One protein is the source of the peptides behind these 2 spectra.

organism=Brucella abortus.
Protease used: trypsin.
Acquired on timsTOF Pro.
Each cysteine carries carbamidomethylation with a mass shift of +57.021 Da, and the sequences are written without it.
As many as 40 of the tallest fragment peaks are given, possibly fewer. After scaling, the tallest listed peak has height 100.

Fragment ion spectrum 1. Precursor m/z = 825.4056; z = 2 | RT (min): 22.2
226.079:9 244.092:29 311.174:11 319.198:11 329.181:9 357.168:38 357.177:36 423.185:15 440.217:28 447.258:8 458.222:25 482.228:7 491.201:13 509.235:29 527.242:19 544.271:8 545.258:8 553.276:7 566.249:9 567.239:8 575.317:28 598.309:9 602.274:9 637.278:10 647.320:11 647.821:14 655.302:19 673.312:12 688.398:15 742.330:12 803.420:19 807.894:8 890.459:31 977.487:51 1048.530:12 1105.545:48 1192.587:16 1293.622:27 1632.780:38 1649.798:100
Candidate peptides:
1. ENITSGASSDIQQATK | 0.99
Peak labels:
226.079 9 b2-H2O+
244.092 29 b2+
311.174 11 ?
319.198 11 y3+
329.181 9 a3+
357.168 38 ?
357.177 36 b3+
423.185 15 ?
440.217 28 b4-H2O+
447.258 8 y4+
458.222 25 b4+
482.228 7 ?
491.201 13 ?
509.235 29 ?
527.242 19 b5-H2O+
544.271 8 y11-H2O++
545.258 8 b5+
553.276 7 y11++
566.249 9 ?
567.239 8 ?
575.317 28 y5+
598.309 9 ?
602.274 9 b6+
637.278 10 ?
647.320 11 y13++
647.821 14 y13++ iso1
655.302 19 b7-H2O+
673.312 12 b7+
688.398 15 y6+
742.330 12 b8-H2O+
803.420 19 y7+
807.894 8 ?
890.459 31 y8+
977.487 51 y9+
1048.530 12 y10+
1105.545 48 y11+
1192.587 16 y12+
1293.622 27 y13+
1632.780 38 ?
1649.798 100 precursor+

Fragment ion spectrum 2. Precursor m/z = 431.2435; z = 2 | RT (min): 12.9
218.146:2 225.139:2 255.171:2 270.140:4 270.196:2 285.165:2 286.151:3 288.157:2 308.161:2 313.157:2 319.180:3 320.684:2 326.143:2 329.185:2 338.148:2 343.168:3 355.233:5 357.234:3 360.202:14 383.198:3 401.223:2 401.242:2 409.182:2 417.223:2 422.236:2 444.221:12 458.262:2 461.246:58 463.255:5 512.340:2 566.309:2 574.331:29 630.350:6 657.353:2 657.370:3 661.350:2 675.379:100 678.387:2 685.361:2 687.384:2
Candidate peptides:
1. SVTITGQR | 0.99
Peak labels:
218.146 2 ?
225.139 2 ?
255.171 2 ?
270.140 4 b3-H2O+
270.196 2 ?
285.165 2 ?
286.151 3 y2-NH3+
288.157 2 b3+
308.161 2 ?
313.157 2 ?
319.180 3 ?
320.684 2 ?
326.143 2 ?
329.185 2 y6-H2O++
338.148 2 ?
343.168 3 y3-NH3+
355.233 5 ?
357.234 3 ?
360.202 14 y3+
383.198 3 ?
401.223 2 ?
401.242 2 b4+
409.182 2 ?
417.223 2 ?
422.236 2 precursor-H2O++
444.221 12 y4-NH3+
458.262 2 ?
461.246 58 y4+
463.255 5 ?
512.340 2 ?
566.309 2 ?
574.331 29 y5+
630.350 6 ?
657.353 2 ?
657.370 3 y6-H2O+
661.350 2 ?
675.379 100 y6+
678.387 2 ?
685.361 2 ?
687.384 2 ?

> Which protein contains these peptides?
ATP-dependent zinc metalloprotease FtsH (ftsH, Q57BI9).

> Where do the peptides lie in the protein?
SVTITGQR (53-60), ENITSGASSDIQQATK (487-502).

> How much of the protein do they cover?
The peptides cover 24 of the 644 residues, i.e. 4%.